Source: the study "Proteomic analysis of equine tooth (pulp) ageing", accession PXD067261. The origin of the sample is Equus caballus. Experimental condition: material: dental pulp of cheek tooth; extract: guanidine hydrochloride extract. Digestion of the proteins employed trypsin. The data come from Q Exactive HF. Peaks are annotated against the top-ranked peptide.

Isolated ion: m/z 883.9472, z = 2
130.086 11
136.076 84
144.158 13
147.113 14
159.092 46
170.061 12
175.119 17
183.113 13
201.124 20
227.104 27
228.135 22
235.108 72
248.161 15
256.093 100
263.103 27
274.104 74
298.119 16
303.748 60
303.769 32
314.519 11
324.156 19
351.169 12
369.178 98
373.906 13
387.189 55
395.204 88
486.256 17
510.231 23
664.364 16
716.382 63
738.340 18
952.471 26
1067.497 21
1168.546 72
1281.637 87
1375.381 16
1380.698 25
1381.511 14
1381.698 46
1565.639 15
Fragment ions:
y_1 +R	175.119
y_3 +YG	395.204
y_4 +D	510.231
y_6 +LD	738.340
y_8 +LT	952.471
y_9 +D	1067.497
y_10 +T	1168.546
y_11 +I	1281.637
y_12 +V	1380.698
b_3 +DAS	274.104
b_4 +L	387.189
b_5 +V	486.256
b_3-18	256.093
b_4-18	369.178
internal SL-18	183.113
internal SL	201.124
imm(Y)	136.076
Ranking:
1. DASLVITDLTLDDYGR (almost certain, 99%)
PTMs: none | Calculated mass: 1765.8734 Da | Error: +3.6 ppm | Source protein: Hyaluronan and proteoglycan link protein 1 (HAPLN1, Q28381) | Residues: 121-136 | Species: Equus caballus | Order not shown by the fragments: D1-S3, L9-T10, L11-D12, Y14-G15